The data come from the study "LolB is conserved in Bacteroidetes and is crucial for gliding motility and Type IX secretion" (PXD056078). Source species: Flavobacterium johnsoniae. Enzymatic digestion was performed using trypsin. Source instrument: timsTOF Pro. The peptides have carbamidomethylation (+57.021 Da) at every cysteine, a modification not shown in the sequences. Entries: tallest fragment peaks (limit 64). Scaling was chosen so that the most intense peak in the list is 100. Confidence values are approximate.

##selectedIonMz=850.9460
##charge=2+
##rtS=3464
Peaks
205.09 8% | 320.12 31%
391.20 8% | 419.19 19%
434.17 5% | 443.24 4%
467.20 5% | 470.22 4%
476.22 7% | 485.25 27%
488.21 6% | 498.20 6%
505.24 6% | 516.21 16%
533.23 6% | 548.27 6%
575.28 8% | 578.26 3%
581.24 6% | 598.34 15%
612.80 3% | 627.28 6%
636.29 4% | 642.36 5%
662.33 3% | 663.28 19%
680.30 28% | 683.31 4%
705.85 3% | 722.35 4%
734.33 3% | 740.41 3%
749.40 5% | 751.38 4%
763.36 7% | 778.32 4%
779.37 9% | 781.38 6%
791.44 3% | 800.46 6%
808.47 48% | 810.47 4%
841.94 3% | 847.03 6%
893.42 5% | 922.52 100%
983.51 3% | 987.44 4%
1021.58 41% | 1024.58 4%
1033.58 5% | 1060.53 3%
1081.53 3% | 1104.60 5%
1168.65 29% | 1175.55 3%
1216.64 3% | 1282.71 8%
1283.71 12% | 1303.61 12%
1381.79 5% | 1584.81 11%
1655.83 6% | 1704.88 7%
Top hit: GFDVNFVNPIIFYR
Match probability: 0.99
Formula: C83H117N19O20
Calculated mass: 1699.8722 Da
Precursor error: +3.1 ppm
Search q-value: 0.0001
Measured neutral mass: 1699.877 Da
Order not fixed by the main ion series: G1-F2, P9-I10, F12-R14
Peaks accounted for:
205.09: b2
320.12: b3
419.19: b4
476.22: FDVN internal
485.25: y3
505.24: a5
516.21: b5-NH3
533.23: b5
598.34: y4
663.28: b6-NH3
680.30: b6
751.38: a7
779.37: b7
791.44: y6-NH3
808.47: y6
841.94: parent-H2O++
893.42: b8
922.52: y7
1021.58: y8
1168.65: y9
1216.64: b11
1282.71: y10
1381.79: y11